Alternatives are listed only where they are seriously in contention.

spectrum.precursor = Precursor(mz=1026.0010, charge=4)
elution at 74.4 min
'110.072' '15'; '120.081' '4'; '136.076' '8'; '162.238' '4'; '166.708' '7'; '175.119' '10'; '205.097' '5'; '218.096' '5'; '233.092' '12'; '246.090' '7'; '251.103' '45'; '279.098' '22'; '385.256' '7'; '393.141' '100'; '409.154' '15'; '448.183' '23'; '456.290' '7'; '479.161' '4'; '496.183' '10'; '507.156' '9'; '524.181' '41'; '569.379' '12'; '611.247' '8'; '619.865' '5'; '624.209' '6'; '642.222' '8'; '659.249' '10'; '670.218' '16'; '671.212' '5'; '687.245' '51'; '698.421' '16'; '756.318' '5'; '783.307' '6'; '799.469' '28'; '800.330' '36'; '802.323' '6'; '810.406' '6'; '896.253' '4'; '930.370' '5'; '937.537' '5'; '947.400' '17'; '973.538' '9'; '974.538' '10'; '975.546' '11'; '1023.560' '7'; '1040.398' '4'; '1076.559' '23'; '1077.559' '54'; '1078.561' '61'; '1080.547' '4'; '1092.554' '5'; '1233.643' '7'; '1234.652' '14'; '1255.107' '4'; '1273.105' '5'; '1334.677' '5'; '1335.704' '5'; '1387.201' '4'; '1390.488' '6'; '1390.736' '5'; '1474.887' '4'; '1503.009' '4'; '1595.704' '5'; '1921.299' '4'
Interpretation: N(deam)YNMYIFPVHWQFGQLDQHPIDGYLSHTELAPLR (good, 90%)
Calculated monoisotopic mass: 4099.9679 Da; Backbone bonds with an ion: 13 of 33; Taxon: Homo sapiens; Order not shown by the fragments: N1-Y2, P8-L25, S26-H27, P32-L33
Assignments:
393.141	b3
687.245	b5
251.103	a2
524.181	b4
800.330	b6
799.469	y7
279.098	b2
947.400	b7
698.421	y6
670.218	b5-NH3
409.154	int. YNM
110.072	imm. H
569.379	y5
496.183	a4
659.249	a5
175.119	y1
507.156	b4-NH3
136.076	imm. Y
246.090	int. NM
385.256	y3
456.290	y4
1023.560	y9
783.307	b6-NH3
930.370	b7-NH3
205.097	int. FG
218.096	int. NM-CO
120.081	imm. F

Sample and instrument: The specimen is from Homo sapiens. Sample conditions: clinical group: histologically normal; time: adult; material: platelets; extract: basic reversed-phase peptide fractionation; method: basic reversed-phase fractionation, LTQ Orbitrap Velos; fraction: 02. The peptides result from digestion with trypsin. Fragmentation by HCD.